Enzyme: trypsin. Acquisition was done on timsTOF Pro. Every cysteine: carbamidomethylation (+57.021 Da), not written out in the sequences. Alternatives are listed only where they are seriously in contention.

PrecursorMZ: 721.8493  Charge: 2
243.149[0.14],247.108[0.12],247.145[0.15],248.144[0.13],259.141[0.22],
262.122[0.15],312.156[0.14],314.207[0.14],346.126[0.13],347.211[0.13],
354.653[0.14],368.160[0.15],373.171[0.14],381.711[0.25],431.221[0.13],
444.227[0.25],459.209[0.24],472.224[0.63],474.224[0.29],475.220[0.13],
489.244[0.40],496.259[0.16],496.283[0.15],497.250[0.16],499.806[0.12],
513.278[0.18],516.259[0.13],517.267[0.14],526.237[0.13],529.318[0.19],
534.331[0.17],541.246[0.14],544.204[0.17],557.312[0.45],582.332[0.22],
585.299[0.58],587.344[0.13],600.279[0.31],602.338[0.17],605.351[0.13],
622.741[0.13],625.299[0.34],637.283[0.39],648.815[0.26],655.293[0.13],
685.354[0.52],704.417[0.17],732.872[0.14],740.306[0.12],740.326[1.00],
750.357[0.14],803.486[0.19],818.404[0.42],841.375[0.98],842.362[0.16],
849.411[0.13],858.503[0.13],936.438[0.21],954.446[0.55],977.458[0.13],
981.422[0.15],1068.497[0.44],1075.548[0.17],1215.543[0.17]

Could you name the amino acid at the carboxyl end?
The residue is tryptophan (W).

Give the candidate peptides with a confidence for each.
AGVFNLTDEKYW (99%)

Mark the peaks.
| m/z | ion |
|---|---|
| 247.145 | internal-VF |
| 346.126 | internal-TDE |
| 368.160 | y2 |
| 373.171 | internal-DEK |
| 459.209 | internal-LTDE |
| 472.224 | b5-17 |
| 489.244 | b5 |
| 496.259 | y3 |
| 526.237 | y8-17^2+ |
| 585.299 | b6-17 |
| 602.338 | b6 |
| 625.299 | y4 |
| 648.815 | y10-18^2+ |
| 685.354 | b7-18 |
| 740.326 | y5 |
| 818.404 | b8 |
| 841.375 | y6 |
| 936.438 | y7-18 |
| 954.446 | y7 |
| 1068.497 | y8 |
| 1075.548 | b10 |

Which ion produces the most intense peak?
Ion y5 is the peak at m/z 740.326: the last 5 residues (DEKYW), charge 1+.

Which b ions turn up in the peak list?
b5, b6, b8 and b10.

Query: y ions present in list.
y2, y3, y4, y5, y6, y7 and y8.

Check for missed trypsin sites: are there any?
1; cleavage was missed after K10.